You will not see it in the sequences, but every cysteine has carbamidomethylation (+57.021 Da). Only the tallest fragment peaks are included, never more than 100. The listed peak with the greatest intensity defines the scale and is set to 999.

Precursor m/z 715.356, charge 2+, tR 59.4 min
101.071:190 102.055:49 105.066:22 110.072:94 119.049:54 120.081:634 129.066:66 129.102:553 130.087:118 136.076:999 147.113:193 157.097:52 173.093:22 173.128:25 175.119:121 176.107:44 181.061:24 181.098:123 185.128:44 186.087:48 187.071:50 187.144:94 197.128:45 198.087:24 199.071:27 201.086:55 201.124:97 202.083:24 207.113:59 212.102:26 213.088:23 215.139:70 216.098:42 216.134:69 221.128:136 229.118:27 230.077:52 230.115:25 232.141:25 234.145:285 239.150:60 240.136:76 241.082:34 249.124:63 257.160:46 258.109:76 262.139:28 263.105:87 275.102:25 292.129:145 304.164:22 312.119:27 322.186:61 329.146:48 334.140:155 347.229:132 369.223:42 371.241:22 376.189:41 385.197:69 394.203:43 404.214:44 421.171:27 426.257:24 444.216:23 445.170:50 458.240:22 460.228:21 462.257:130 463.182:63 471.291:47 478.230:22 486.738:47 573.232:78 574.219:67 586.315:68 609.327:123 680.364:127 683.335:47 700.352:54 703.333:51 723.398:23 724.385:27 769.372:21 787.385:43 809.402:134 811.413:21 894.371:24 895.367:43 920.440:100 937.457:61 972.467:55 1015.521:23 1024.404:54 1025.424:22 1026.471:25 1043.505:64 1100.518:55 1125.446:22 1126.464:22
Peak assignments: 175.119 y1 +R, 232.141 y2 +G, 444.216 y4 +PD, 787.385 y7 +ETL, 394.203 y7(2+), 972.467 y9 +GQ, 486.738 y9(2+), 215.139 b2 +IT, 458.240 b4 +GW, 769.372 y7-H2O, 385.197 y7-H2O(2+), 478.230 y9-NH3(2+), 197.128 b2-H2O, 187.144 a2, 101.071 Imm-Q, 102.055 Imm-E
Putative peptide: ITGWGQETLPDGR
Probability: 90%
PTMs: none
Elemental formula: C62H96N18O21
Intensity explained: 12%
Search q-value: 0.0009
Order not shown by the fragments: I1-T2, G3-W4, G5-Q6, E7-L9, P10-D11
Probable second peptide in the scan: KQTIDNSQGAYQEAFDISK, charge 3, m/z 715.02; its peaks: 147.113 y1, 234.145 y2, 257.160 b2, 347.229 y3, 462.257 y4, 471.291 b4, 586.315 b5, 609.327 y5, 680.364 y6, 809.402 y7, 937.457 y8, 1043.505 b10, 1100.518 y9

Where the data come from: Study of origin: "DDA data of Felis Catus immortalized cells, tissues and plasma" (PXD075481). Organism: Felis catus. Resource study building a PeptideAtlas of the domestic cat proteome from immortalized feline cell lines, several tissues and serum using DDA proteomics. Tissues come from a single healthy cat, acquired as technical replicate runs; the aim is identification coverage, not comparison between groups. The sample: material: brain tissue; health: healthy. Digest: trypsin. Instrument: Q Exactive HF (fragmentation by HCD).